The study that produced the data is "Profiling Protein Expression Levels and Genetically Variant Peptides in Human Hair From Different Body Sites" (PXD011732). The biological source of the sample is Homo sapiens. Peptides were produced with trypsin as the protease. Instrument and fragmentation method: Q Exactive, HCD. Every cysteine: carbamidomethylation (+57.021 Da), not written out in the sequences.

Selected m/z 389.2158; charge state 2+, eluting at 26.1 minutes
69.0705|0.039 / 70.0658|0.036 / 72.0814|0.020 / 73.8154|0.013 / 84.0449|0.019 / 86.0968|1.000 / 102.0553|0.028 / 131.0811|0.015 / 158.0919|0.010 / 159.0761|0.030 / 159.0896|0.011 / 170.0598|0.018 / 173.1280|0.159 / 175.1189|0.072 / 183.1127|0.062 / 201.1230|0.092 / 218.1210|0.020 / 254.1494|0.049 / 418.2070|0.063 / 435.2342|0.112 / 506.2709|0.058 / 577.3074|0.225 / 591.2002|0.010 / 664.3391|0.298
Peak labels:
mz,ion
175.1189,y1 +R
435.2342,y3 +PY
506.2709,y4 +A
577.3074,y5 +A
664.3391,y6 +S
201.1230,b2 +IS
158.0919,y1-NH3
418.2070,y3-NH3
183.1127,b2-H2O
254.1494,b3-H2O
173.1280,a2
131.0811,int(SA-CO)
159.0761,int(SA)
70.0658,immonium P
86.0968,immonium L/I
Sequences that fit:
1) ISAAPYR (99%)
Modifications: none; Formula: C35H56N10O10; Calculated mass: 776.4181 Da; Precursor mass error: -1.3 ppm; Matched intensity: 93%; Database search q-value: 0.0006; From protein: Keratin, type II cuticular Hb5 (KRT85, P78386); Residues: 34-40; Precursor neutral mass: 776.417 Da